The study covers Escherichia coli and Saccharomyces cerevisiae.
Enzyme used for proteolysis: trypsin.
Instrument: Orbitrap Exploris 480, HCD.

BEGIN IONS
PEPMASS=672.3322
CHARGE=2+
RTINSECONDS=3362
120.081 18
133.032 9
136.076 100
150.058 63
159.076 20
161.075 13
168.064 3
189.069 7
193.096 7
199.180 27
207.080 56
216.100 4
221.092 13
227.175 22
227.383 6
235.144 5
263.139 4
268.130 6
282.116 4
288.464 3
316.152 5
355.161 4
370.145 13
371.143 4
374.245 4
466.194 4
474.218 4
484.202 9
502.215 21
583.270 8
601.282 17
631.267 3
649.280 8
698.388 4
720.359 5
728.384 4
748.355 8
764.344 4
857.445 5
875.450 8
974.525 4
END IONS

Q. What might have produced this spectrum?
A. {"IIFPSTSEVYGM": "99%"}

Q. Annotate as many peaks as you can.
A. 150.058 [y1], 207.080 [y2], 370.145 [y3], 227.175 [b2], 374.245 [b3], 875.450 [b8], 974.525 [b9], 189.069 [y2-18], 857.445 [b8-18], 199.180 [a2], 193.096 [int(YG-28)], 221.092 [int(YG)], 235.144 [int(VY-28)], 263.139 [int(VY)], 316.152 [int(SEV)], 502.215 [int(PSTSE)], 601.282 [int(PSTSEV)], 120.081 [Imm-F], 136.076 [Imm-Y]